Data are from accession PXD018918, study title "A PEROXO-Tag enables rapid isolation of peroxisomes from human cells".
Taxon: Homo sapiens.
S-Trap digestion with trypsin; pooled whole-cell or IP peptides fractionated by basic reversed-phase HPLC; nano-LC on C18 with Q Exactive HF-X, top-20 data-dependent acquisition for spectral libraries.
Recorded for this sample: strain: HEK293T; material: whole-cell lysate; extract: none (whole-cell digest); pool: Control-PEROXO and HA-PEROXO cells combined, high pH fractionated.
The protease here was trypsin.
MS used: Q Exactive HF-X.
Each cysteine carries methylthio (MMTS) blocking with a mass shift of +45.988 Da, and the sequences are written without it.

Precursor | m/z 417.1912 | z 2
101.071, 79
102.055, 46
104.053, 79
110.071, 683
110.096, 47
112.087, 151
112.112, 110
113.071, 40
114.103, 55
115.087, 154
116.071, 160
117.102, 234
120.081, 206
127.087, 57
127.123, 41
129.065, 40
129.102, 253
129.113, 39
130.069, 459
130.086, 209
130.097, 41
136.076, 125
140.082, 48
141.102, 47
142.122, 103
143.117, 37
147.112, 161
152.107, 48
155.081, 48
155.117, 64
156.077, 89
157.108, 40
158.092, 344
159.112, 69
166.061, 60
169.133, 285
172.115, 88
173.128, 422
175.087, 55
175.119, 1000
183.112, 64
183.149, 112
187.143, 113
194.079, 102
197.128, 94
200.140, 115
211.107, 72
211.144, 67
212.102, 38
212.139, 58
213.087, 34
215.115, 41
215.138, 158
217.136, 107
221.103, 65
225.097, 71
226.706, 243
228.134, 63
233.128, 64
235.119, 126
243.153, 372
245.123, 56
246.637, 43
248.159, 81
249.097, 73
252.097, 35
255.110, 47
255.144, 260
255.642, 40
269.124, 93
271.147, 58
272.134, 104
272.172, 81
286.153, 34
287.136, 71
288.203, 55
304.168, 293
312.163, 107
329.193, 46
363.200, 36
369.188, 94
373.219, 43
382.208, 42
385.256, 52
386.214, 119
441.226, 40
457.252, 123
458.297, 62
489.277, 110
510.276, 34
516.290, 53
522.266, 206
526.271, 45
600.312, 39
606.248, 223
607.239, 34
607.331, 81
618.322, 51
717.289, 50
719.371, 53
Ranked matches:
1. VQCAGGPR: 99%
Theoretical neutral mass: 832.3684 Da
Bonds covered: 6 of 7
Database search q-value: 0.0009
Stretches of unproven order: V1-Q2
Marked peaks:
175.119  y1
158.092  y1-17
255.144  y2-17
606.248  y6
112.087  Imm-R-17
457.252  y5
386.214  y4
200.140  a2
312.163  y3-17
369.188  y4-17
272.172  y2
101.071  Imm-Q
211.107  b2-17
228.134  b2
329.193  y3
157.108  y1-18
129.113  Imm-R
212.102  internal GGP